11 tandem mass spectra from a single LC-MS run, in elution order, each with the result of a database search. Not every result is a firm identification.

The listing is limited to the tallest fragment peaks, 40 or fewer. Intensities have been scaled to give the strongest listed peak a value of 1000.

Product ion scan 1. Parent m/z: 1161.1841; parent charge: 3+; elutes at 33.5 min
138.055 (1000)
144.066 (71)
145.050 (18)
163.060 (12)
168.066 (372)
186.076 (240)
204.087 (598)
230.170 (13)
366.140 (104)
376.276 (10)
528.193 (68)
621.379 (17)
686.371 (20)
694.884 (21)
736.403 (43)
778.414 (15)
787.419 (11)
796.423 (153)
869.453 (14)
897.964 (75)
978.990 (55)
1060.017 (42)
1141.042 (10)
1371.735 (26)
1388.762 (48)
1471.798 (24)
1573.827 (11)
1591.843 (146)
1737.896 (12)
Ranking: {"(tmt)-NFNYSASK(tmt) with an N-glycan of about 2093 Da, composition not settled": "90%"}
Measured neutral mass: 3480.530 Da
Peaks accounted for: 138.055 -> oxonium HexNAc fragment | 144.066 -> oxonium HexNAc fragment | 168.066 -> oxonium HexNAc-2H2O | 186.076 -> oxonium HexNAc-H2O | 204.087 -> oxonium HexNAc | 230.170 -> tag ion | 366.140 -> oxonium HexHexNAc | 376.276 -> y1 | 528.193 -> oxonium Hex2HexNAc | 621.379 -> y4 | 694.884 -> Y0^2 | 796.423 -> Y1^2 | 869.453 -> Y1+Fuc^2 | 897.964 -> Y2^2 | 978.990 -> Y3^2 | 1060.017 -> Y4^2 | 1141.042 -> Y5^2 | 1388.762 -> Y0 | 1591.843 -> Y1 | 1737.896 -> Y1+Fuc

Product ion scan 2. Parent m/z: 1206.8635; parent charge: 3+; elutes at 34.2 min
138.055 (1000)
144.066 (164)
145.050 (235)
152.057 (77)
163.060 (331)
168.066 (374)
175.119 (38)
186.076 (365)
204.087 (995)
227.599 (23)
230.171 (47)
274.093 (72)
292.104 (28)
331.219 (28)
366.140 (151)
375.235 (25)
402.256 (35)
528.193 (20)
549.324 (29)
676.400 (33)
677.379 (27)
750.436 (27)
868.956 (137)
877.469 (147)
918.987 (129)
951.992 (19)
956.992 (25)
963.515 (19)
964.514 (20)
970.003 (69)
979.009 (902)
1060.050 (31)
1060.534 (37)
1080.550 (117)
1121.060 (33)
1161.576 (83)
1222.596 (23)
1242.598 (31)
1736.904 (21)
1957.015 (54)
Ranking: {"(tmt)-TAFQNGTESTIVTR, glycosylated (about 1865 Da of glycan, composition uncertain)": "90%"}
Measured neutral mass: 3617.569 Da
Peaks accounted for: 138.055 -> oxonium HexNAc fragment | 144.066 -> oxonium HexNAc fragment | 168.066 -> oxonium HexNAc-2H2O | 175.119 -> y1 | 186.076 -> oxonium HexNAc-H2O | 204.087 -> oxonium HexNAc | 230.171 -> tag ion | 331.219 -> b1 | 366.140 -> oxonium HexHexNAc | 375.235 -> y3 | 402.256 -> b2 | 528.193 -> oxonium Hex2HexNAc | 549.324 -> b3 | 676.400 -> y6 | 677.379 -> b4 | 877.469 -> Y0^2 | 963.515 -> y9 | 964.514 -> y9+i | 979.009 -> Y1^2 | 1060.534 -> b8-H2O | 1080.550 -> Y2^2 | 1161.576 -> Y3^2 | 1242.598 -> Y4^2 | 1957.015 -> Y1

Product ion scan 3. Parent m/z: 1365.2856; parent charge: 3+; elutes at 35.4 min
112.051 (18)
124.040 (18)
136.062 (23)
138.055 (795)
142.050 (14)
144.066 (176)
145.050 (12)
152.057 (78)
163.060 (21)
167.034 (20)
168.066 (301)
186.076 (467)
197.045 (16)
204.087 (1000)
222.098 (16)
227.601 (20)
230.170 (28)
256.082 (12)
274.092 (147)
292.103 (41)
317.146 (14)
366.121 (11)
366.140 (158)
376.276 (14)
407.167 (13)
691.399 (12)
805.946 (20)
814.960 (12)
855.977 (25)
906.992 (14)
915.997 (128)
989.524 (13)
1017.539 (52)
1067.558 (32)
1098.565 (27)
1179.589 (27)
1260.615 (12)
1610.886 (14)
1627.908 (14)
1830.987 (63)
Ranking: {"(tmt)-SQFVVSSNSSK(tmt) plus an N-glycan near 2466 Da; its composition is open": "90%"}
Measured neutral mass: 4092.835 Da
Peaks accounted for: 138.055 -> oxonium HexNAc fragment | 144.066 -> oxonium HexNAc fragment | 168.066 -> oxonium HexNAc-2H2O | 186.076 -> oxonium HexNAc-H2O | 204.087 -> oxonium HexNAc | 230.170 -> tag ion | 274.092 -> oxonium NeuAc-H2O | 292.103 -> oxonium NeuAc | 366.140 -> oxonium HexHexNAc | 376.276 -> y1 | 691.399 -> b4 | 915.997 -> Y1^2 | 1017.539 -> Y2^2 | 1098.565 -> Y3^2 | 1179.589 -> Y4^2 | 1260.615 -> Y5^2 | 1627.908 -> Y0 | 1830.987 -> Y1

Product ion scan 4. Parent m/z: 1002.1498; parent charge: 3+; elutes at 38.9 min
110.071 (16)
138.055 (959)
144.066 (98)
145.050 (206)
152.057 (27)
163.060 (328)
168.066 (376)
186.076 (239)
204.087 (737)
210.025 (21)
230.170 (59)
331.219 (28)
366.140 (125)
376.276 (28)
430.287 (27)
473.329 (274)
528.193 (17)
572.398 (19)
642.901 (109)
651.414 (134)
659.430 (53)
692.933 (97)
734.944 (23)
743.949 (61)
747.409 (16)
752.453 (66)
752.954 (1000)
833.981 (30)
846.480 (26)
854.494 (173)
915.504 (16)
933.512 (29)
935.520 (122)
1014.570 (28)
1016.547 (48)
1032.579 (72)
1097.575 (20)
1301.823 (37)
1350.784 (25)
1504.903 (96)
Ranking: {"(tmt)-TVNVSVPK(tmt) with an N-glycan of about 1703 Da, composition not settled": "90%"}
Measured neutral mass: 3003.428 Da
Peaks accounted for: 138.055 -> oxonium HexNAc fragment | 144.066 -> oxonium HexNAc fragment | 168.066 -> oxonium HexNAc-2H2O | 186.076 -> oxonium HexNAc-H2O | 204.087 -> oxonium HexNAc | 230.170 -> tag ion | 331.219 -> b1 | 366.140 -> oxonium HexHexNAc | 376.276 -> y1 | 430.287 -> b2 | 473.329 -> y2 | 528.193 -> oxonium Hex2HexNAc | 572.398 -> y3 | 651.414 -> Y0^2 | 659.430 -> y4 | 752.954 -> Y1^2 | 854.494 -> Y2^2 | 935.520 -> Y3^2 | 1016.547 -> Y4^2 | 1097.575 -> Y5^2 | 1301.823 -> Y0 | 1504.903 -> Y1

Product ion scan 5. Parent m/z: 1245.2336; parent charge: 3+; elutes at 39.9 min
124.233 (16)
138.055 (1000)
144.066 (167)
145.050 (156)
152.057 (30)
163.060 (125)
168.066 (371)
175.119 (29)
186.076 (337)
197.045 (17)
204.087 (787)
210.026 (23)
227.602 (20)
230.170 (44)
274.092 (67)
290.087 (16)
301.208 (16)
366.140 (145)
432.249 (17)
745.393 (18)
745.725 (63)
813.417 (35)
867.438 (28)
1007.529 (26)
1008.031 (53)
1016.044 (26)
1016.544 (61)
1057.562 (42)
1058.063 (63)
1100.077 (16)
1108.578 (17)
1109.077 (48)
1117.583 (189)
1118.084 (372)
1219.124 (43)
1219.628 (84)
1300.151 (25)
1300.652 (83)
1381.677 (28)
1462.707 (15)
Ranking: {"(tmt)-AMSSNETAAYK(tmt)IMR, glycosylated (about 1703 Da of glycan, composition uncertain)": "90%"}
Measured neutral mass: 3732.679 Da
Peaks accounted for: 138.055 -> oxonium HexNAc fragment | 144.066 -> oxonium HexNAc fragment | 168.066 -> oxonium HexNAc-2H2O | 175.119 -> y1 | 186.076 -> oxonium HexNAc-H2O | 204.087 -> oxonium HexNAc | 230.170 -> tag ion | 301.208 -> b1 | 366.140 -> oxonium HexHexNAc | 432.249 -> b2 | 745.393 -> Y1^3 | 1016.044 -> Y0^2 | 1016.544 -> Y0^2+i | 1117.583 -> Y1^2 | 1118.084 -> Y1^2+i | 1219.124 -> Y2^2 | 1219.628 -> Y2^2+i | 1300.151 -> Y3^2

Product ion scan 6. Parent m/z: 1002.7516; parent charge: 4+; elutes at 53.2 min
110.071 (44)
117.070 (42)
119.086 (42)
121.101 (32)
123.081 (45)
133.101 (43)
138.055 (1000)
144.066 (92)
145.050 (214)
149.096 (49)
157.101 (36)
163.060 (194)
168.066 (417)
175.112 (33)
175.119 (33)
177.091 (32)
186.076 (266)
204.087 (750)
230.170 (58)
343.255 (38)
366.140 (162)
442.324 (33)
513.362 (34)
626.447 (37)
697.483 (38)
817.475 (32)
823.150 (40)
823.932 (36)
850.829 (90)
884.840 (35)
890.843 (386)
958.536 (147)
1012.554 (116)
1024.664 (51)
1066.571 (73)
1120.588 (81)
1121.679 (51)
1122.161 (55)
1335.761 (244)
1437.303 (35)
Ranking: {"(tmt)-LVAIAVIDEK(tmt)N(HexNAc2Hex7)TSLEHTR": "90%"}
Error: +6.9 ppm
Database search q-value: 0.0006
Organism: Mus musculus
Measured neutral mass: 4006.977 Da
Peaks accounted for: 110.071 -> Imm-H | 138.055 -> oxonium HexNAc fragment | 144.066 -> oxonium HexNAc fragment | 168.066 -> oxonium HexNAc-2H2O | 175.119 -> y1 | 186.076 -> oxonium HexNAc-H2O | 204.087 -> oxonium HexNAc | 230.170 -> tag ion | 343.255 -> b1 | 366.140 -> oxonium HexHexNAc | 442.324 -> b2 | 513.362 -> b3 | 626.447 -> b4 | 697.483 -> b5 | 823.150 -> Y0^3 | 890.843 -> Y1^3 | 958.536 -> Y2^3 | 1012.554 -> Y3^3 | 1024.664 -> b8 | 1066.571 -> Y4^3 | 1120.588 -> Y5^3 | 1335.761 -> Y1^2 | 1437.303 -> Y2^2

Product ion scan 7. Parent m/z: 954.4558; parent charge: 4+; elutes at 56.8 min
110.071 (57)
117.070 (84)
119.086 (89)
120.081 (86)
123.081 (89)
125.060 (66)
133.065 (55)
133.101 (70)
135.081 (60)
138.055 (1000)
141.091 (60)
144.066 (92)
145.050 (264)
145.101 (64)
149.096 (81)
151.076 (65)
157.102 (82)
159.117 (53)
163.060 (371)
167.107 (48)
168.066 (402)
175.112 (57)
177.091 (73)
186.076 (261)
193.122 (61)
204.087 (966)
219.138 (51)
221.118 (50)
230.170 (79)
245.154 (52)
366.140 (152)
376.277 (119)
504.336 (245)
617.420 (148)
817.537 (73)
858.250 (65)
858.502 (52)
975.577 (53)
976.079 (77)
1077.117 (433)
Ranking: {"(tmt)-SIN(HexNAc2Hex9)VTGQGFSLIQK(tmt)": "90%"}
Error: +6.5 ppm
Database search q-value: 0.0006
Measured neutral mass: 3813.794 Da
Peaks accounted for: 120.081 -> Imm-F | 138.055 -> oxonium HexNAc fragment | 144.066 -> oxonium HexNAc fragment | 168.066 -> oxonium HexNAc-2H2O | 186.076 -> oxonium HexNAc-H2O | 204.087 -> oxonium HexNAc | 230.170 -> tag ion | 366.140 -> oxonium HexHexNAc | 376.277 -> y1 | 504.336 -> y2 | 617.420 -> y3 | 817.537 -> y5 | 975.577 -> Y0^2 | 976.079 -> Y0^2+i | 1077.117 -> Y1^2

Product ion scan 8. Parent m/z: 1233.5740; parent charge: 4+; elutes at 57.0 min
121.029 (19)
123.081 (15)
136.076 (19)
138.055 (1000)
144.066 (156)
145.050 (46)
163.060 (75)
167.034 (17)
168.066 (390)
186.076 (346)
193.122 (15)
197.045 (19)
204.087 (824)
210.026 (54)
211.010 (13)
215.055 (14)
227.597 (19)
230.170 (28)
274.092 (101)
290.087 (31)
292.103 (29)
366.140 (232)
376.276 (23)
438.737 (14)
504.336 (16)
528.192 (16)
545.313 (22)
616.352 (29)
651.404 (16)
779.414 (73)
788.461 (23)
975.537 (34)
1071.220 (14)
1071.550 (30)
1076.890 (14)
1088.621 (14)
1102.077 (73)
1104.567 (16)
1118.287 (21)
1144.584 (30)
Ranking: {"(tmt)-SLDAYPVLNQAQAMENHTEVHFQK(tmt), glycosylated (about 1703 Da of glycan, composition uncertain)": "90%"}
Measured neutral mass: 4930.267 Da
Peaks accounted for: 136.076 -> Imm-Y | 138.055 -> oxonium HexNAc fragment | 144.066 -> oxonium HexNAc fragment | 168.066 -> oxonium HexNAc-2H2O | 186.076 -> oxonium HexNAc-H2O | 204.087 -> oxonium HexNAc | 230.170 -> tag ion | 366.140 -> oxonium HexHexNAc | 376.276 -> y1 | 504.336 -> y2 | 528.192 -> oxonium Hex2HexNAc | 545.313 -> b3 | 616.352 -> b4 | 651.404 -> y3 | 779.414 -> b5 | 788.461 -> y4 | 975.537 -> b7 | 1076.890 -> Y0^3 | 1088.621 -> b8 | 1144.584 -> Y1^3

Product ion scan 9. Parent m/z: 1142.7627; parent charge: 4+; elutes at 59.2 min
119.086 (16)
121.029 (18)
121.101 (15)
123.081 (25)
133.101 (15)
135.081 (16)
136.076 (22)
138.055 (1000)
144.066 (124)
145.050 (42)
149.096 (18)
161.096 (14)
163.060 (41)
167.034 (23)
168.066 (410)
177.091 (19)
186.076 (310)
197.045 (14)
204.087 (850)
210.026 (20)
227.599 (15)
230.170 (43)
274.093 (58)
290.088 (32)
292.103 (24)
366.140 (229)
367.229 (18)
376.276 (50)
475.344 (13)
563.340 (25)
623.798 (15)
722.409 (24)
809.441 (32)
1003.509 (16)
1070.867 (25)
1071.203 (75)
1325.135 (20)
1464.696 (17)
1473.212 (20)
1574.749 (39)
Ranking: {"(tmt)-HFC(cam)LC(cam)LEGYYYNSSLSSC(cam)VK(tmt) with an N-glycan of about 1623 Da, composition not settled": "90%"}
Measured neutral mass: 4567.022 Da
Peaks accounted for: 136.076 -> Imm-Y | 138.055 -> oxonium HexNAc fragment | 144.066 -> oxonium HexNAc fragment | 168.066 -> oxonium HexNAc-2H2O | 186.076 -> oxonium HexNAc-H2O | 204.087 -> oxonium HexNAc | 230.170 -> tag ion | 366.140 -> oxonium HexHexNAc | 367.229 -> b1 | 376.276 -> y1 | 475.344 -> y2 | 623.798 -> b8^2 | 722.409 -> y4 | 809.441 -> y5 | 1473.212 -> Y0^2 | 1574.749 -> Y1^2

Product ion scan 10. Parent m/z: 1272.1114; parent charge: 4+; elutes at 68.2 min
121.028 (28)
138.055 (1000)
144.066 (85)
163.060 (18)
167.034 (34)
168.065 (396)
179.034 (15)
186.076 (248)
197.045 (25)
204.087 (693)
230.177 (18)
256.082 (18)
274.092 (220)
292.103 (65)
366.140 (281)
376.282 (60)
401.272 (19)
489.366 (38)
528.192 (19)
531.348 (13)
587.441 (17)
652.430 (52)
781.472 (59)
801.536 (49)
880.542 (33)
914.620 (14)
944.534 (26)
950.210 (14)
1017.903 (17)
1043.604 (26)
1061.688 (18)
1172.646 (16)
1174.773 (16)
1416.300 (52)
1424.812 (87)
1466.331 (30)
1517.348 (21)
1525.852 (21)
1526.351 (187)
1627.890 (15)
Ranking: unknown
Measured neutral mass: 5084.416 Da

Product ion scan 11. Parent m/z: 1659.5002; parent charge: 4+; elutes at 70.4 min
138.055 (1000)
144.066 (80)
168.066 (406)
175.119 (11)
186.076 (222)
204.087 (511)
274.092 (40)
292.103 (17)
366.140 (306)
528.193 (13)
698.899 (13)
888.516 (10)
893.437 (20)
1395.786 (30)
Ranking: unassigned
Measured neutral mass: 6633.972 Da

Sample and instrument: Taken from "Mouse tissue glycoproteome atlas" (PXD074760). The sample originates from Mus musculus. RIPA lysis, acetone precipitation, reduction/alkylation, trypsin digestion, TMT11plex labelling per tissue (5 male, 5 female, pooled reference), ZIC-HILIC glycopeptide enrichment; nanoLC on Aurora column, Orbitrap Exploris 240, positive DDA, stepped HCD for glycopeptides. Sample conditions: strain: C57BL/6N; material: small intestine; extract: glycopeptide enriched (ZIC-HILIC); sex: 5 male and 5 female mice plus pooled reference in one TMT set. The proteins had been digested by trypsin. For these measurements the instrument was Orbitrap Exploris 240 and fragmentation was done by HCD.